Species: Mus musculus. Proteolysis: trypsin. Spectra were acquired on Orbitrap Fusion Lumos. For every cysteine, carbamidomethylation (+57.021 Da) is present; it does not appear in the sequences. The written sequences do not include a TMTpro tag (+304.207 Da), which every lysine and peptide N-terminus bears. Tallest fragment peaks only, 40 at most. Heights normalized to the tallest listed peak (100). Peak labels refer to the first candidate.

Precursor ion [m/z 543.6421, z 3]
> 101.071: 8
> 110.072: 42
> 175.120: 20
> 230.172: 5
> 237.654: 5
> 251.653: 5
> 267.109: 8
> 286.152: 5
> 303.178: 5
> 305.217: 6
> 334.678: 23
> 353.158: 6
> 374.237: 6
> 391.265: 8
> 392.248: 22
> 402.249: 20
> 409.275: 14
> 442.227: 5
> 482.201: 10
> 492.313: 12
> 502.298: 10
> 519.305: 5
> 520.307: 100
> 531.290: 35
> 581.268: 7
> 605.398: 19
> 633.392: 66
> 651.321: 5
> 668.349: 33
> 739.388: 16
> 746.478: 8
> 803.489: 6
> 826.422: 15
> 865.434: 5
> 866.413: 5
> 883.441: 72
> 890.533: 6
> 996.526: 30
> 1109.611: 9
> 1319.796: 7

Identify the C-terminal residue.
The residue is arginine (R).

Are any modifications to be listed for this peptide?
No, there is none to report.

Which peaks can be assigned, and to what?
175.120 → y1
303.178 → y2
402.249 → y3
531.290 → y4
668.349 → y5
334.678 → y5++
739.388 → y6
826.422 → y7
883.441 → y8
442.227 → y8++
996.526 → y9
1109.611 → y10
392.248 → b1
520.307 → b2
633.392 → b3
746.478 → b4
890.533 → b6
286.152 → y2-NH3
651.321 → y5-NH3
865.434 → y8-H2O
866.413 → y8-NH3
502.298 → b2-H2O
492.313 → a2
605.398 → a3
267.109 → int. HE
353.158 → int. GSAH
101.071 → Q immonium
110.072 → H immonium
305.217 → cleaved tag

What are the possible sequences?
SQLLGSAHEVQR
Assignment confidence: confident